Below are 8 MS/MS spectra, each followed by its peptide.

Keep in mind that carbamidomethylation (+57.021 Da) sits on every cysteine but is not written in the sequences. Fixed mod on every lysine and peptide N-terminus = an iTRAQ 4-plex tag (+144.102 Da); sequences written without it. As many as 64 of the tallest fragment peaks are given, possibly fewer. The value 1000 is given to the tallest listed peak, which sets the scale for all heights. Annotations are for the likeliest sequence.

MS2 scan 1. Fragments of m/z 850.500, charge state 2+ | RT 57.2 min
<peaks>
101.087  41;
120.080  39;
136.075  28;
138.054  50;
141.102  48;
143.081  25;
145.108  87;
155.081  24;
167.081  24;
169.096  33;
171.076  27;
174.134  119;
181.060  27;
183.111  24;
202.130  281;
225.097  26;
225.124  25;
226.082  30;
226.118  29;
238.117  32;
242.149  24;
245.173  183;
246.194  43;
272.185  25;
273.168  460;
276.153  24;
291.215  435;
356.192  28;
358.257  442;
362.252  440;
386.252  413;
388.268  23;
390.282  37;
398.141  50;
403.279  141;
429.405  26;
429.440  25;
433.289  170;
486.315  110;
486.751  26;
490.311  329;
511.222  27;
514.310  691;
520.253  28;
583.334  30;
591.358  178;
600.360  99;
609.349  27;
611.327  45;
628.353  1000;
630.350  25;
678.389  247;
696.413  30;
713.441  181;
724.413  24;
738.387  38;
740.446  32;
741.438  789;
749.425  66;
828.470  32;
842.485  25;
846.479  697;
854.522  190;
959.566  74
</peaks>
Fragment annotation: 141.102 PA-CO internal; 143.081 AA internal; 145.108 intact tag; 169.096 PA internal; 174.134 a1; 202.130 b1; 242.149 LQ internal; 245.173 a2; 273.168 b2; 291.215 y1; 356.192 LQN internal; 358.257 a3; 362.252 y2; 386.252 b3; 433.289 y3; 486.315 a4; 490.311 y4; 514.310 b4; 591.358 y5; 600.360 a5; 611.327 b5-NH3; 628.353 b5; 678.389 y6; 713.441 a6; 724.413 b6-NH3; 741.438 b6; 749.425 y7; 828.470 y8-H2O; 846.479 y8; 854.522 b7; 959.566 y9
Proposed sequence: GALQNIIPASTGAAK (confident, 99%)
Intensity explained: 88% | Cleavages seen: 14 of 14 | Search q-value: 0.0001 | Taxon: Homo sapiens | Order not fixed by the main ion series: none

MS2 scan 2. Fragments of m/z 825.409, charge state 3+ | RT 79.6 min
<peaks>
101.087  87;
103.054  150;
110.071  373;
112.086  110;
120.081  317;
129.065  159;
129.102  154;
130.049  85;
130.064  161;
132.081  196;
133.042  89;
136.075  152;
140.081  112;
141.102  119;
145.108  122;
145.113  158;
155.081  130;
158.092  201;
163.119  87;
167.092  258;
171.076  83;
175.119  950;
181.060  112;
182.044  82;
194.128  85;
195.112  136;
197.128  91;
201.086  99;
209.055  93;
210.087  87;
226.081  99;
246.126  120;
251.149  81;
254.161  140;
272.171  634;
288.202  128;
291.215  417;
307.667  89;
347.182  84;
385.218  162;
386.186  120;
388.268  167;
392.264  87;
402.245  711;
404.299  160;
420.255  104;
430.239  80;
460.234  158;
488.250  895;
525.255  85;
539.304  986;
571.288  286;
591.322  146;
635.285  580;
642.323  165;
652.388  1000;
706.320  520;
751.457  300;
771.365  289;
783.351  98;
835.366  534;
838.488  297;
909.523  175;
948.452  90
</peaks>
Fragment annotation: 110.071 Imm-H; 112.086 Imm-R-NH3; 133.042 Imm-C(cam); 145.108 intact tag; 158.092 y1-NH3; 175.119 y1; 201.086 AE internal; 251.149 LH internal; 288.202 y2; 385.218 y3-NH3; 402.245 y3; 488.250 b3; 539.304 y4; 571.288 b4-CH4SO; 635.285 b4; 642.323 b5-CH4SO; 652.388 y5; 706.320 b5; 751.457 y6; 771.365 b6-CH4SO; 835.366 b6; 838.488 y7; 909.523 y8; 948.452 b7
Proposed sequence: VEDM[Oxidation]AELTCLNEASVLHNLR (confident, 99%)
Intensity explained: 61% | Cleavages seen: 13 of 19 | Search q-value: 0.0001 | Taxon: Homo sapiens | Order not fixed by the main ion series: V1-D3, T8-E12

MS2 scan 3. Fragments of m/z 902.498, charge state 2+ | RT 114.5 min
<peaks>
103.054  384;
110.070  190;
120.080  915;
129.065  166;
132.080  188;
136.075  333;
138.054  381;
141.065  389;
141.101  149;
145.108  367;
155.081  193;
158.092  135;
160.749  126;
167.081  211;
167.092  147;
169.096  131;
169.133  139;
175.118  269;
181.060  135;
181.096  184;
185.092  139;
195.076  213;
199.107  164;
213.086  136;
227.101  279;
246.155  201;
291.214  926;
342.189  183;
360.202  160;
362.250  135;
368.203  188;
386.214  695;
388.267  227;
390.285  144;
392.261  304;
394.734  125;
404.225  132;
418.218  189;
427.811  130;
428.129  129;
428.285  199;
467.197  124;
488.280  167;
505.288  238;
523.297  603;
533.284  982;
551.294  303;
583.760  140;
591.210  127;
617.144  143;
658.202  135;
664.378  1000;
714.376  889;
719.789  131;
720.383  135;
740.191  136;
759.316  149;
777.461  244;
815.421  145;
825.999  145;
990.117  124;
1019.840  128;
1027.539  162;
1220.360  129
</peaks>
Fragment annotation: 120.080 Imm-F; 145.108 intact tag; 158.092 y1-NH3; 175.118 y1; 246.155 y2; 386.214 b3-H2O; 404.225 b3; 488.280 y4; 523.297 a4; 533.284 b4-H2O; 551.294 b4; 664.378 b5; 714.376 y6; 777.461 b6; 1027.539 y9
Proposed sequence: ATSFLLALEPELEAR (confident, 99%)
Intensity explained: 43% | Cleavages seen: 8 of 14 | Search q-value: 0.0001 | Taxon: Homo sapiens | Order not fixed by the main ion series: A1-S3, A7-E9, P10-E11, L12-E13

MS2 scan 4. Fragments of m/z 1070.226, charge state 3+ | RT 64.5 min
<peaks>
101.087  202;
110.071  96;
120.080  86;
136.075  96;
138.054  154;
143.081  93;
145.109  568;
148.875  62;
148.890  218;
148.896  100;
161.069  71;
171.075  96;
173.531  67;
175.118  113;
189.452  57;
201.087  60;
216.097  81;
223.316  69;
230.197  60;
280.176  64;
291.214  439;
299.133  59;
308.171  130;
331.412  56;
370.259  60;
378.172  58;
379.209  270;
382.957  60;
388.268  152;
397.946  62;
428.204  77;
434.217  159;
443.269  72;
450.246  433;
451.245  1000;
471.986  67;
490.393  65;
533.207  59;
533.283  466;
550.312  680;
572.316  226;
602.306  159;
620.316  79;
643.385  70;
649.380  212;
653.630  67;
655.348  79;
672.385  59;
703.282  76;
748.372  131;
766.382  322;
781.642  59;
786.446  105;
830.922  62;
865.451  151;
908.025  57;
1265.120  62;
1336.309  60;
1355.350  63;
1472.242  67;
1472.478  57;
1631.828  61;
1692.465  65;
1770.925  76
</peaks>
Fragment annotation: 110.071 Imm-H; 136.075 Imm-Y; 143.081 AA internal; 145.109 intact tag; 216.097 SQ internal; 280.176 a1; 291.214 y1; 308.171 b1; 379.209 b2; 434.217 y2-NH3; 450.246 b3; 451.245 y2; 533.283 b4-H2O; 550.312 y3; 572.316 PSKD internal; 620.316 b5-H2O; 649.380 y4; 748.372 b6-H2O; 766.382 b6; 786.446 y5; 865.451 b7
Proposed sequence: YAATSQVLLPSKDVMQGTDEHVVCK (fairly confident, 90%)
Intensity explained: 63% | Cleavages seen: 10 of 24 | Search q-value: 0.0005 | Taxon: Homo sapiens | Order not fixed by the main ion series: T4-Q6, L8-E20

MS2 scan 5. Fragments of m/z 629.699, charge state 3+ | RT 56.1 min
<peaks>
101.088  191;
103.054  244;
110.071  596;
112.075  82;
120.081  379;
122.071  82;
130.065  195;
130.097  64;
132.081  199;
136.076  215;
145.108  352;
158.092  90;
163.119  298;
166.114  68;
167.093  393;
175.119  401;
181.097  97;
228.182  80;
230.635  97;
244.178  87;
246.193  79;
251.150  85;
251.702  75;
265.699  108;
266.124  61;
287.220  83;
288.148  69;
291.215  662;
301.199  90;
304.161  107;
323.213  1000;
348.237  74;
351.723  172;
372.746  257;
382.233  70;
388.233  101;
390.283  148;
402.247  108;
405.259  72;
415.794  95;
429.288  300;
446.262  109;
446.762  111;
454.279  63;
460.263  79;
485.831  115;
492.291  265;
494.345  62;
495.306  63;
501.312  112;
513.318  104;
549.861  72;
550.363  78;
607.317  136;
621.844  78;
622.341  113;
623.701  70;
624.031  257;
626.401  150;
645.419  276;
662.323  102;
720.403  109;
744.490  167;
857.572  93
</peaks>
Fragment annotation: 145.108 intact tag; 158.092 y1-NH3; 166.114 y2++; 175.119 y1; 230.635 y3++; 265.699 b2++; 288.148 y4++; 323.213 b3++; 372.746 b4++; 429.288 b5++; 460.263 y3; 485.831 b6++; 549.861 b7++; 550.363 b7++ iso1; 621.844 y10++; 622.341 y10++ iso1; 623.701 p-H2O+++; 624.031 p-NH3+++; 645.419 b3; 744.490 b4; 857.572 b5
Proposed sequence: LKDVLLQVDDERR (confident, 99%)
Intensity explained: 38% | Cleavages seen: 10 of 12 | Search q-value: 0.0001 | Taxon: Homo sapiens | Order not fixed by the main ion series: L1-K2, V8-D9

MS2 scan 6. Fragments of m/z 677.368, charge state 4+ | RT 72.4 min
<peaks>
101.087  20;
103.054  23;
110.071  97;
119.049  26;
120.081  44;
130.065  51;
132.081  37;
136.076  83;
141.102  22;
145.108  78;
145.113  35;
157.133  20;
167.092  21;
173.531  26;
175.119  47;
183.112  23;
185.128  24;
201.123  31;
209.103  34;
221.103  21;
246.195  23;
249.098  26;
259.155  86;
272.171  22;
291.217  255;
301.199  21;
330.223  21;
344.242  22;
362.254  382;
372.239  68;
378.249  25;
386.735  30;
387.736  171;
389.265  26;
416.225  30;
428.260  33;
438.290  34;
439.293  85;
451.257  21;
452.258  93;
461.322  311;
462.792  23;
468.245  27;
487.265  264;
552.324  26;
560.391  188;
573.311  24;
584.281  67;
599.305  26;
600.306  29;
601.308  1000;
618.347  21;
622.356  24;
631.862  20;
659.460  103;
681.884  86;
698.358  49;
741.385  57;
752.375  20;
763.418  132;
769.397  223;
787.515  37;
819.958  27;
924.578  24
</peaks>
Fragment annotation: 110.071 Imm-H; 136.076 Imm-Y; 157.133 AL-CO internal; 185.128 AL internal; 209.103 HA internal; 259.155 b1; 291.217 y1; 344.242 a2; 362.254 y2; 372.239 b2; 461.322 y3; 462.792 y7++; 468.245 PALAD internal; 487.265 b3; 560.391 y4; 573.311 a4; 584.281 b4-NH3; 601.308 b4; 622.356 y10-H2O++; 659.460 y5; 681.884 y11++; 698.358 b5; 752.375 b6-NH3; 763.418 y12++; 769.397 b6; 787.515 y6; 819.958 y13++; 924.578 y7
Proposed sequence: NIDNPALADIYTEHAHQVVVAK (confident, 99%)
Intensity explained: 73% | Cleavages seen: 16 of 21 | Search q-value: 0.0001 | Taxon: Homo sapiens | Order not fixed by the main ion series: L7-D9, T12-A15

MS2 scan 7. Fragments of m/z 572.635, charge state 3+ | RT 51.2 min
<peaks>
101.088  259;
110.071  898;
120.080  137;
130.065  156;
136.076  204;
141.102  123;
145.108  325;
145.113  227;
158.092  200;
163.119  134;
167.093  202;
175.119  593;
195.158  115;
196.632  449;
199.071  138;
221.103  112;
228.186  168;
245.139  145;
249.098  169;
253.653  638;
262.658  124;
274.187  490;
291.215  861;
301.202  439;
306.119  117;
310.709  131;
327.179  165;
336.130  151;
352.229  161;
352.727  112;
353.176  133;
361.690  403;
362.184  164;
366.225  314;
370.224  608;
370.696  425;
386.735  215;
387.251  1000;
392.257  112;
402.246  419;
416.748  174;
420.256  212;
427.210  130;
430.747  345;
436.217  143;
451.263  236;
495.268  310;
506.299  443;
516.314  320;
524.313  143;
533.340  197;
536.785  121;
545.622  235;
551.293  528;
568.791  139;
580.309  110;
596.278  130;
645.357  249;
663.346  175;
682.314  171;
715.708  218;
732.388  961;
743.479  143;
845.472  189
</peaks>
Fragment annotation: 136.076 Imm-Y; 145.108 intact tag; 158.092 y1-NH3; 175.119 y1; 366.225 b3++; 430.747 b4++; 451.263 y3; 495.268 b5++; 551.293 p-CH4SO+++; 568.791 b6++; 580.309 y4; 663.346 y5-CH4SO
Proposed sequence: KWQEEM[Oxidation]ELYR (fairly confident, 90%)
Intensity explained: 19% | Cleavages seen: 6 of 9 | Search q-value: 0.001 | Taxon: Homo sapiens | Order not fixed by the main ion series: K1-Q3, L8-Y9

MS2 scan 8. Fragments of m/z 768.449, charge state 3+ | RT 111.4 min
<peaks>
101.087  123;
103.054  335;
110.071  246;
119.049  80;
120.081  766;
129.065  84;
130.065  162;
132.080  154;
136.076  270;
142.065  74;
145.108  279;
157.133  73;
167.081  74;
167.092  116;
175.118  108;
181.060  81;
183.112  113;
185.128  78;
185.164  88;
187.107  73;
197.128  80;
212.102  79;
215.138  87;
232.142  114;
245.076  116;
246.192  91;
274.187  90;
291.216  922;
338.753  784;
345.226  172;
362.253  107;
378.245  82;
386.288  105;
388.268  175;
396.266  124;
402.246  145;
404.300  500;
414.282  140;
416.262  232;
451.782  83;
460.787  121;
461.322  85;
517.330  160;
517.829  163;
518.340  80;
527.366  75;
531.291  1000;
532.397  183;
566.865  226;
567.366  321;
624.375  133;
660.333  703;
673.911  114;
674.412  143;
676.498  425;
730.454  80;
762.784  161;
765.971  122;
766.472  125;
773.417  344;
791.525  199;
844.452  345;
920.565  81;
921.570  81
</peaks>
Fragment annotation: 145.108 intact tag; 157.133 LA-CO internal; 185.128 LA internal; 232.142 b1; 245.076 DE internal; 274.187 y1-NH3; 291.216 y1; 338.753 y3++; 345.226 b2; 386.288 y2-H2O; 388.268 a3; 396.266 y4++; 404.300 y2; 416.262 b3; 451.782 y5-H2O++; 460.787 y5++; 517.330 y6++; 517.829 y6++ iso1; 531.291 b4; 566.865 y7++; 624.375 y8++; 660.333 b5; 673.911 y9++; 674.412 y9++ iso1; 676.498 y3; 730.454 y10++; 762.784 p-NH3+++; 765.971 y11++; 766.472 y11++ iso1; 773.417 b6; 791.525 y4; 844.452 b7; 920.565 y5; 921.570 y5 iso1
Proposed sequence: SLADELALVDVLEDKLK (confident, 99%)
Intensity explained: 66% | Cleavages seen: 16 of 16 | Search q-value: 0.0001 | Taxon: Homo sapiens | Order not fixed by the main ion series: none

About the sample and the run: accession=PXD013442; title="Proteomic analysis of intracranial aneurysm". The biological source of the sample is Homo sapiens. The study examines the proteomic basis of intracranial aneurysm formation, rupture and subsequent cerebral vasospasm. Pooled brain vessel tissue and serum from three patient subgroups with intracranial aneurysm and a control group without cerebrovascular disorder were compared by iTRAQ labelling, with each run holding all four groups. Sample details: material: brain vessel tissue; groups in itraq mix: control and three intracranial aneurysm subgroups (pooled). Peptides were generated by digestion with trypsin. Acquired on LTQ Orbitrap with HCD.